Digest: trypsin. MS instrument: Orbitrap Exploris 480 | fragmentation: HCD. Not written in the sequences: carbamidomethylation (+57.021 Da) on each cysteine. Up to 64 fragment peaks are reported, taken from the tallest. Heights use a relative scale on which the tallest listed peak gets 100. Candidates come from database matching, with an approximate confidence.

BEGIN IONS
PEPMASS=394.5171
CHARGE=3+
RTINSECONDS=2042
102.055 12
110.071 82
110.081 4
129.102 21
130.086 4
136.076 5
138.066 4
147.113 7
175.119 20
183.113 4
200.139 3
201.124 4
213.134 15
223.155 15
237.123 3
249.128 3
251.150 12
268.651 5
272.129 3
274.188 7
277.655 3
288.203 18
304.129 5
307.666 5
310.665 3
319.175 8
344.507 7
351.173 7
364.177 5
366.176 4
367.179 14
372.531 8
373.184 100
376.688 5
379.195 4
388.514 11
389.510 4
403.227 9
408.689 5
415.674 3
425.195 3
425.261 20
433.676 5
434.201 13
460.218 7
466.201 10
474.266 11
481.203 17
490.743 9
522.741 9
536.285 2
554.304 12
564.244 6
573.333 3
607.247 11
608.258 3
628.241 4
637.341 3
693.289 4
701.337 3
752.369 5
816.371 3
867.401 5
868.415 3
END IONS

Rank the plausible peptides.
HLDDM[+15.9949]EHIR
Confidence: secure, 99%

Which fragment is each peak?
- E immonium, 102.06
- H immonium, 110.07
- y_1, 175.12
- y_3^2+, 213.13
- a_2, 223.16
- b_2, 251.15
- y_4-H2O^2+, 268.65
- y_4^2+, 277.66
- y_2, 288.20
- y_5-CH4SO^2+, 319.18
- y_5^2+, 351.17
- b_3, 366.18
- parent-CH4SO^3+, 373.18
- y_6-CH4SO^2+, 376.69
- parent-H2O^3+, 388.51
- y_6^2+, 408.69
- y_3, 425.26
- y_7-CH4SO^2+, 434.20
- y_7^2+, 466.20
- b_4, 481.20
- y_8-CH4SO^2+, 490.74
- y_8^2+, 522.74
- y_4, 554.30
- b_5-CH4SO, 564.24
- b_5, 628.24
- y_5-CH4SO, 637.34
- y_5, 701.34
- y_6-CH4SO, 752.37
- y_6, 816.37
Further peaks fit a co-eluting peptide: SRSEM[+15.9949]VAEVR (3+), giving y_2 274.19, y_3 403.23, b_4 460.22, y_4 474.27, y_5 573.33, b_5 607.25